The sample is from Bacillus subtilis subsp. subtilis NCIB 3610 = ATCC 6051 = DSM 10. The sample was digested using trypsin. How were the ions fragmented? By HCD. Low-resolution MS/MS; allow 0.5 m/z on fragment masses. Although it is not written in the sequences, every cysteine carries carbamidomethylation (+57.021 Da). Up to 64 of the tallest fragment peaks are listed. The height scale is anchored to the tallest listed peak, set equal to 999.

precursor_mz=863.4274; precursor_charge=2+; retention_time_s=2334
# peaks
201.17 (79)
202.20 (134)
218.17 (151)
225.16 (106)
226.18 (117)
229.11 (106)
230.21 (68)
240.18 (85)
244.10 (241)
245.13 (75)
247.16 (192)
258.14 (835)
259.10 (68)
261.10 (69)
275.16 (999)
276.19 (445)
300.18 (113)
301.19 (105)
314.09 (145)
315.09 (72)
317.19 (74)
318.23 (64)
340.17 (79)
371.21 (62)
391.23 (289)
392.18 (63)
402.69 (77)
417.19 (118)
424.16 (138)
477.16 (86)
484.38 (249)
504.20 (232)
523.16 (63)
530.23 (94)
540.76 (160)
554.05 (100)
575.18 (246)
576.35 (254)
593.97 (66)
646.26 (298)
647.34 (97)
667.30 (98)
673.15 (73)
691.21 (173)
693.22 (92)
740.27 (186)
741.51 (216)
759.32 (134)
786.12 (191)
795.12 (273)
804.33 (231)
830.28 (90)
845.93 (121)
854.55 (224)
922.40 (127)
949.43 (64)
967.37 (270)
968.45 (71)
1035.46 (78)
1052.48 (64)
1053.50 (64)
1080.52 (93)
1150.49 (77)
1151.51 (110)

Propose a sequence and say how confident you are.
HHSDVDIYIAALDEK (confidence 0.99)

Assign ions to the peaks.
a2 at 247.16, y2-H2O at 258.14, b2 at 275.16, y7-H2O 2+ at 371.21, y3 at 391.23, y3 M+1 at 392.18, b7 2+ at 402.69, b4 at 477.16, b8 2+ at 484.38, y4 at 504.20, y5 at 575.18, y6 at 646.26, y6 M+1 at 647.34, b6-H2O at 673.15, b6 at 691.21, y7 at 759.32, y14 2+ at 795.12, b7 at 804.33, parent-H2O 2+ at 854.55, y8 at 922.40, b8-H2O at 949.43, b8 at 967.37, b8 M+1 at 968.45, y9 at 1035.46, a9 at 1052.48, b9 at 1080.52, y10 at 1150.49, b10 at 1151.51

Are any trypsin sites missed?
The peptide contains none.

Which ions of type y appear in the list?
y3, y4, y5, y6, y7, y8, y9, y10 and y14.

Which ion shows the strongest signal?
The annotation at m/z 275.16 is b2, which stands for the first 2 residues (HH), charge 1+.